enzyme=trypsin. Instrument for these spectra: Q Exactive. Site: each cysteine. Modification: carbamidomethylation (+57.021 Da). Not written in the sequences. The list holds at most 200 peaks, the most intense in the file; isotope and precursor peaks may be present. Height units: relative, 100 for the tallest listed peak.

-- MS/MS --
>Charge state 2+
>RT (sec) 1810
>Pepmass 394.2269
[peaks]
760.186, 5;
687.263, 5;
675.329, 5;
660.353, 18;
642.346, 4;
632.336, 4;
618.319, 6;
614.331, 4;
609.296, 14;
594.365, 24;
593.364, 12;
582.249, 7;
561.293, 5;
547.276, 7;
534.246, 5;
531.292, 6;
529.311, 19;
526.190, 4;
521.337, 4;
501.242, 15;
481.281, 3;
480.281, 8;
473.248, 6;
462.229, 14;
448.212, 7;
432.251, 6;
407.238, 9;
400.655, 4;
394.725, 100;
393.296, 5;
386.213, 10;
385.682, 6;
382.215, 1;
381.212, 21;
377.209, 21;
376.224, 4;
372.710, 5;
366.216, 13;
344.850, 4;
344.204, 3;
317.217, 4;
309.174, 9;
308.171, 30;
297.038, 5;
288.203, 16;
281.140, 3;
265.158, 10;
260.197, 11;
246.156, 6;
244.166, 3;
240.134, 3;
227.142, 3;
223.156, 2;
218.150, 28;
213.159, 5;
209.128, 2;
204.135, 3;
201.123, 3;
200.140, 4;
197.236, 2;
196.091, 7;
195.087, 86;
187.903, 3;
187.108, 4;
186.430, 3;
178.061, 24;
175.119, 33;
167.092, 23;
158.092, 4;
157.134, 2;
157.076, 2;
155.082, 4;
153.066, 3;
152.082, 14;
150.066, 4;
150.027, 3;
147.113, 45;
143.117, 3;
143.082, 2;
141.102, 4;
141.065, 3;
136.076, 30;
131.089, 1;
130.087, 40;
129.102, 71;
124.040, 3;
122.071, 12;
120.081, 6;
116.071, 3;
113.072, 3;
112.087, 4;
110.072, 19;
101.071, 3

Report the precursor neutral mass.
786.439 Da; that is (m/z − 1.00728) times 2.

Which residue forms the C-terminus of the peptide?
K, that is, lysine.

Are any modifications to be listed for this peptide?
No, none.

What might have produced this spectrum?
GHLVYAK (high)

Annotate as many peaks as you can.
* 110.072 = imm H
* 129.102 = y1-H2O
* 130.087 = y1-NH3
* 131.089 = y1-NH3 iso1
* 136.076 = imm Y
* 147.113 = y1
* 167.092 = a2
* 195.087 = b2
* 196.091 = b2 iso1
* 200.140 = y2-H2O
* 201.123 = y2-NH3
* 218.150 = y2
* 308.171 = b3
* 309.174 = b3 iso1
* 376.224 = internal LVY
* 381.212 = y3
* 382.215 = y3 iso1
* 407.238 = b4
* 480.281 = y4
* 481.281 = y4 iso1
* 593.364 = y5

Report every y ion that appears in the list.
y1, y2, y3, y4 and y5.

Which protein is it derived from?
LP03867p (Dmel\CG3517, Q9VDW9), residues 222 to 228.